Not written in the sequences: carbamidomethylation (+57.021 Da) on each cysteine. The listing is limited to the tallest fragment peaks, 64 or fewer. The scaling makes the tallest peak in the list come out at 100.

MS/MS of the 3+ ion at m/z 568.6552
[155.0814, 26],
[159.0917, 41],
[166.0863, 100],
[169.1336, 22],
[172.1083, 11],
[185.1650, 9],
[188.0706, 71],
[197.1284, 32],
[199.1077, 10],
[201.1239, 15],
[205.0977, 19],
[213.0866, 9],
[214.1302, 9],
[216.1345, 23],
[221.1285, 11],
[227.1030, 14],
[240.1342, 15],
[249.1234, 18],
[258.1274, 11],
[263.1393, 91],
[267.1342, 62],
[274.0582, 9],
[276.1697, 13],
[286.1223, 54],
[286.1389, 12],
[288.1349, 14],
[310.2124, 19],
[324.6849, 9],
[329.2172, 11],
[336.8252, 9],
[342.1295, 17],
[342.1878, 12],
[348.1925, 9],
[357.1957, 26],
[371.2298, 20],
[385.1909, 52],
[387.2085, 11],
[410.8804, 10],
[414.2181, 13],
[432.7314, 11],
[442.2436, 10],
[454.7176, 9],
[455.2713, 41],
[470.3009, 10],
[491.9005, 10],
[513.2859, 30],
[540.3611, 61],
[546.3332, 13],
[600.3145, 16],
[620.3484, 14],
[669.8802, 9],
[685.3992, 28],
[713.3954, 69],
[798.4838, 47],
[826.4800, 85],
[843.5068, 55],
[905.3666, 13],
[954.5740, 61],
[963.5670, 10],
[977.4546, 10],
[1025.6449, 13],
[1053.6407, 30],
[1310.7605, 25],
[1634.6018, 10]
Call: GRVETGIIKPGMVVTF, high
Formula: C77H130N20O21S
Calculated monoisotopic mass: 1702.9440 Da
Explained intensity: 41%
Bond coverage: 10 of 15
Source protein: Elongation factor 1-alpha (eef-1A.1, P53013)
Residues: 265-280
Stretches of unproven order: G1-R2, V3-E4, T5-G6, P10-M12
Assignments: {"166.09": "y1", "826.48": "b8", "713.40": "b7", "267.13": "y2", "954.57": "b9", "286.12": "internal-PGM", "385.19": "internal-PGMV", "798.48": "a8", "685.40": "a7", "249.12": "y2-H2O", "600.31": "b6", "620.35": "b12++", "414.22": "internal-KPGM", "387.21": "internal-GMVV", "442.24": "b4", "214.13": "b2", "348.19": "y3-H2O", "669.88": "b13++"}

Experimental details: Sample from Caenorhabditis elegans. Digest: chymotrypsin.